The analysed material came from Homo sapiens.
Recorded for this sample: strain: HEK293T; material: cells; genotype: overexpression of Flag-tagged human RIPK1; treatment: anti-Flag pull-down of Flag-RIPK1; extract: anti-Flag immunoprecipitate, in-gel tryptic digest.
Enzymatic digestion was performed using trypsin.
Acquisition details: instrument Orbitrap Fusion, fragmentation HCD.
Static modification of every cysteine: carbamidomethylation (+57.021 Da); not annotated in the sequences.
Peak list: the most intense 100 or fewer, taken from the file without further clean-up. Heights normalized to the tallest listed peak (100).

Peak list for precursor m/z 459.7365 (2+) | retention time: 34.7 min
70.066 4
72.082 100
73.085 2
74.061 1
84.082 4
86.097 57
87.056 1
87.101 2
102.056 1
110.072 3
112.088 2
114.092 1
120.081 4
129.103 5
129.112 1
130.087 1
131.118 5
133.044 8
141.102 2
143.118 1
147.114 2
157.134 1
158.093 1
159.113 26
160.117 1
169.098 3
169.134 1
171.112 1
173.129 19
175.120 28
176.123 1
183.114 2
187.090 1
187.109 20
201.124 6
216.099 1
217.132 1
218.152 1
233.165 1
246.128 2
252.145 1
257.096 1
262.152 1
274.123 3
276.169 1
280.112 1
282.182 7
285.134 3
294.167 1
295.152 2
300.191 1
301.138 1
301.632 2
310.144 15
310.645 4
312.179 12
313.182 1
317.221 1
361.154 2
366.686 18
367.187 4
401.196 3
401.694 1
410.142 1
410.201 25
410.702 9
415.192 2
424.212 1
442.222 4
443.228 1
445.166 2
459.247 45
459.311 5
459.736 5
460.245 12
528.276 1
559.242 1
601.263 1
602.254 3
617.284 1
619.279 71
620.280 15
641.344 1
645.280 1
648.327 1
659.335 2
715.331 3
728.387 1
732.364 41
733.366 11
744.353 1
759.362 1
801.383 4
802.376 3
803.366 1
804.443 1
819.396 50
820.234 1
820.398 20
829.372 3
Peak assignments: 72.082 is imm(V) | 619.279 is y4 | 86.097 is imm(L/I) | 819.396 is y6 | 732.364 is y5 | 175.120 is y1 | 159.113 is a2 | 410.201 is y6++ | 187.109 is b2 | 820.398 is y6 M+1 | 173.129 is SL-CO internal | 366.686 is y5++ | 310.144 is y4++ | 620.280 is y4 M+1 | 312.179 is y2 | 733.366 is y5 M+1 | 410.702 is y6++ M+1 | 133.044 is imm(C(cam)) | 282.182 is b3-H2O | 201.124 is SL internal | 459.736 is parent++ | 120.081 is imm(F) | 367.187 is y5++ M+1 | 801.383 is y6-H2O | 310.645 is y4++ M+1 | 442.222 is y3-NH3 | 602.254 is y4-NH3 | 110.072 is imm(H) | 715.331 is y5-NH3 | 802.376 is y6-NH3 | 274.123 is LC internal | 285.134 is FH internal | 401.196 is y6-H2O++ | 169.098 is b2-H2O | 295.152 is y2-NH3 | 361.154 is SLC internal | 112.088 is imm(R-NH3) | 73.085 is imm(V) M+1 | 183.114 is SL-H2O internal | 246.128 is LC-CO internal | 445.166 is CFH internal | 301.632 is y4-NH3++ | 87.101 is imm(L/I) M+1 | 158.093 is y1-NH3 | 401.694 is y6-H2O++ M+1 | 313.182 is y2 M+1 | 176.123 is y1 M+1 | 294.167 is y2-H2O | 160.117 is a2 M+1 | 300.191 is b3 | 744.353 is b6 | 129.112 is imm(R) | 443.228 is y3-NH3 M+1
Ranking:
1. VSLCFHR: probable, 90%
Modified residues: only the fixed ones
Error: +4.7 ppm
Cleavages seen: 5 of 6
Species: Homo sapiens
Measured neutral mass: 917.458 Da